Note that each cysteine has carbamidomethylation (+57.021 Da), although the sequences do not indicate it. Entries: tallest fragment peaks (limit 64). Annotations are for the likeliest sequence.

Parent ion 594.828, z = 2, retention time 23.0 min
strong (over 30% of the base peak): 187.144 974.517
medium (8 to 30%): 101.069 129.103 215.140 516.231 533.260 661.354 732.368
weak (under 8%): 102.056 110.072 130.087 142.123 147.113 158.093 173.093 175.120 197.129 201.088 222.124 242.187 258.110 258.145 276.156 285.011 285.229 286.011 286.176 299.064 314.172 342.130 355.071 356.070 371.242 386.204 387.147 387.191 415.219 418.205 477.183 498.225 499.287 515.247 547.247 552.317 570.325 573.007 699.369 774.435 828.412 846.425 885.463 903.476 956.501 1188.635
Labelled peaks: 147.113 y1 +K | 276.156 y2 +E | 533.260 y4 +QE | 661.354 y5 +K | 774.435 y6 +L | 903.476 y7 +E | 974.517 y8 +A | 215.140 b2 +TI | 286.176 b3 +A | 415.219 b4 +E | 129.103 y1-H2O | 130.087 y1-NH3 | 258.145 y2-H2O | 387.191 y3-H2O | 515.247 y4-H2O | 516.231 y4-NH3 | 885.463 y7-H2O | 956.501 y8-H2O | 197.129 b2-H2O | 187.144 a2 | 173.093 internal-AE-CO | 201.088 internal-AE | 242.187 internal-LK | 258.110 internal-QE | 314.172 internal-IAE | 386.204 internal-KQE | 499.287 internal-ELKQ | 102.056 E immonium
Call: TIAELKQEEK
Confidence: almost certain
Modifications: none
Elemental formula: C51H89N13O19
Monoisotopic mass: 1187.6398 Da
Share of listed intensity explained: 77%
Backbone bonds with an ion: 7 of 9
From protein: Flagellar protein FliL (HMPREF9195_01567, A0AA87NLV5)
Stretches of unproven order: T1-I2, Q7-E8

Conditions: Sample details: organism: Treponema sp. T19; material: cell pellet. Cleaved with trypsin. Instrument of acquisition: Q Exactive.